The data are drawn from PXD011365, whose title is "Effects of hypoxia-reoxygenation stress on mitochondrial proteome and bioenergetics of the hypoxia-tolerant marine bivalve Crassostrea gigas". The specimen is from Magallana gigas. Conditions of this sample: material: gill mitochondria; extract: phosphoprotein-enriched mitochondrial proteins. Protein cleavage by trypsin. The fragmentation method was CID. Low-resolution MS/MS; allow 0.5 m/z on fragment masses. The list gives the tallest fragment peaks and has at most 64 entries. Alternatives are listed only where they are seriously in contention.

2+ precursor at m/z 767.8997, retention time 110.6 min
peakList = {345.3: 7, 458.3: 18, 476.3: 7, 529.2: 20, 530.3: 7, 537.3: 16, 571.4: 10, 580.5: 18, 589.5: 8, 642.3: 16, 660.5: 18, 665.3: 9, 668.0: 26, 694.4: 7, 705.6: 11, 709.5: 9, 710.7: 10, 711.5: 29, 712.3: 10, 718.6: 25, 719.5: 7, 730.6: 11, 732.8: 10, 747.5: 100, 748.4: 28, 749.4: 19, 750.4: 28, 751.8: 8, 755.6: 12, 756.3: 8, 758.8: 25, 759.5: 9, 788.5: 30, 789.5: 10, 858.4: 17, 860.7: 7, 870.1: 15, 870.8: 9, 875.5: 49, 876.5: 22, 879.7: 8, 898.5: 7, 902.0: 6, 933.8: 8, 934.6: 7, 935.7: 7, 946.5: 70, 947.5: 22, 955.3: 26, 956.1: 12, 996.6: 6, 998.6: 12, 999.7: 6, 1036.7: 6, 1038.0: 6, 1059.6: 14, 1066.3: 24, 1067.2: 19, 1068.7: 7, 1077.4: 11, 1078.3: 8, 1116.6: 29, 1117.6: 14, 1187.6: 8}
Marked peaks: y5 at 537.3, y7 +PI at 747.5, y8 +Q at 875.5, y9 +A at 946.5, y10 +L at 1059.6, y11 +G at 1116.6, y12 +A at 1187.6, y13++ +F at 668.0, y14++ +S at 711.5, b5 at 476.3, b6 +L at 589.5, b7 +A at 660.5, b8 +Q at 788.5, b10 +PI at 998.6, y8-NH3 at 858.4, b5-H2O at 458.3, b6-H2O at 571.4, b11-NH3 at 1068.7, y7 13C at 748.4, b8 13C at 789.5, y8 13C at 876.5, y9 13C at 947.5, b10 13C at 999.7, y11 13C at 1117.6
Candidate: ISFAGLAQPISDGMK
Probability correct: 99%
Other candidates: -
Error: -0.8 ppm; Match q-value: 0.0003; Measured neutral mass: 1533.785 Da